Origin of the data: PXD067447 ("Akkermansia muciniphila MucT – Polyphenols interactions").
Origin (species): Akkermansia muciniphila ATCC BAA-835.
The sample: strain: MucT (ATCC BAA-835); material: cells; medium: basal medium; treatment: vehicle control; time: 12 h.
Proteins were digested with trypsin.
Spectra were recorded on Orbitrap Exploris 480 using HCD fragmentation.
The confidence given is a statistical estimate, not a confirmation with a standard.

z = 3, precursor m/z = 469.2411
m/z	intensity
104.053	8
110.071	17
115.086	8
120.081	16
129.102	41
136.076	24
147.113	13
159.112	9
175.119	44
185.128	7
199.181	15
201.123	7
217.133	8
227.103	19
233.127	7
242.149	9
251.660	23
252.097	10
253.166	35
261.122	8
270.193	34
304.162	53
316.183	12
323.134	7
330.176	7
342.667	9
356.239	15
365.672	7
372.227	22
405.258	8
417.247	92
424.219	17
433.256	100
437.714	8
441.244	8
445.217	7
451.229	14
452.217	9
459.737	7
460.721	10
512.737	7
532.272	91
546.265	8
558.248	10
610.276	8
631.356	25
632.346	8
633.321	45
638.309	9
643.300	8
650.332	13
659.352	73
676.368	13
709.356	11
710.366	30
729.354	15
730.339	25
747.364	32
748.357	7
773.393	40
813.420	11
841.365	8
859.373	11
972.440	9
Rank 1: LRYPENTDIER (prob. 99%)
Calculated mass: 1404.6997 Da | Explained intensity: 64% | Bonds covered: 8 of 10 | Protein match: PDZ domain-containing protein (Amuc_2107, B2UPN8) | Residues whose order the peaks leave open: L1-R2, P4-E5
Explained peaks:
imm. Y	136.076
y_1	175.119
b_3++	217.133
int(PE)	227.103
int(YP-CO)	233.127
b_2-NH3	253.166
int(YP)	261.122
b_2	270.193
y_2	304.162
b_5++	330.176
y_6-NH3++	365.672
a_3	405.258
y_3	417.247
b_3	433.256
y_4	532.272
int(RYPE)	546.265
a_5	631.356
y_5	633.321
y_10-NH3++	638.309
b_5	659.352
y_6-H2O	729.354
y_6-NH3	730.339
y_6	747.364
b_6	773.393
y_7-NH3	859.373
b_8-NH3	972.440